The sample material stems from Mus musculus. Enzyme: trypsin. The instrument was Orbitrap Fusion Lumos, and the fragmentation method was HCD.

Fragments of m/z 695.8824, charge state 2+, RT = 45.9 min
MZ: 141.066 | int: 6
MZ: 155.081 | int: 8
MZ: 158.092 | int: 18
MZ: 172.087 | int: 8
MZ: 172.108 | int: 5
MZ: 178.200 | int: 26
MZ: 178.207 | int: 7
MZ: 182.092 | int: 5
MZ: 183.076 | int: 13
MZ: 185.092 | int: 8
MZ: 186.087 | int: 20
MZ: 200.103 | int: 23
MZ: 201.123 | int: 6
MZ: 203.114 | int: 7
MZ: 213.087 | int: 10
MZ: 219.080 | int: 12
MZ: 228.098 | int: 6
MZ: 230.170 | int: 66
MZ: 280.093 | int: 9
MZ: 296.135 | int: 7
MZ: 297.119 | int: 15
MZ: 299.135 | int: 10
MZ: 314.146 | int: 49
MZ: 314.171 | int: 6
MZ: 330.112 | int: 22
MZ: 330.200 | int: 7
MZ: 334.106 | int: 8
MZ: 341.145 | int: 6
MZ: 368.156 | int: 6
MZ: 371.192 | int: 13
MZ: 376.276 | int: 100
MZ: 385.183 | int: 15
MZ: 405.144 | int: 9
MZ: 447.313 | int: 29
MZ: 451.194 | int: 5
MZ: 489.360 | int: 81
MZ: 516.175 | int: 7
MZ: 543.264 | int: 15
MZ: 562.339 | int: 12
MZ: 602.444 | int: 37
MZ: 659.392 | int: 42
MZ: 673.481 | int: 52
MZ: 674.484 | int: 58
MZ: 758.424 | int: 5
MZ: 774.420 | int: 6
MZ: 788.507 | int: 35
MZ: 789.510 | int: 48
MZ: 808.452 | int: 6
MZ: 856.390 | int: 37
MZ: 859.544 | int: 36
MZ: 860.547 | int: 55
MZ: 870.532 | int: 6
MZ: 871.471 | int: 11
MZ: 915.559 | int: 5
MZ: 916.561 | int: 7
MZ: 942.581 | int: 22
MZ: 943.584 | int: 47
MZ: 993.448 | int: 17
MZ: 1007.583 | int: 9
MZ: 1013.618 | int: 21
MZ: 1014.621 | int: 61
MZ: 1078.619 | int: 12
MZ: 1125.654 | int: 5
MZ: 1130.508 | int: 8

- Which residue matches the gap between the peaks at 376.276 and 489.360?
  The separation is 113.084, consistent with leucine or isoleucine (L/I) at residue mass 113.084.

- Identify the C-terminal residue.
  Lysine, written K.

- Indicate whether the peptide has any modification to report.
  Yes. To be listed: oxidation on M5 and a TMT 6/10/11-plex tag on K11.

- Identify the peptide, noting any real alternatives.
  * NAQAM[+15.9949]ADALLK[+229.1629] (confidence 99%)

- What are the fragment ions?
  158.092 a2
186.087 b2
230.170 cleaved tag
296.135 b3-18
297.119 b3-17
314.146 b3
334.106 int. M[+15.9949]AD
368.156 b4-17
371.192 int. ADAL
376.276 y1
385.183 b4
405.144 int. AM[+15.9949]AD
489.360 y2
602.444 y3
673.481 y4
788.507 y5
859.544 y6
942.581 y7-64
1013.618 y8-64

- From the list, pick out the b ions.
  b2, b3 and b4.

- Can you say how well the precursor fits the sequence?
  The mass error is +1.0 ppm, as the calculated m/z is 695.8817.

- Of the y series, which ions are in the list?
  y1, y2, y3, y4, y5 and y6.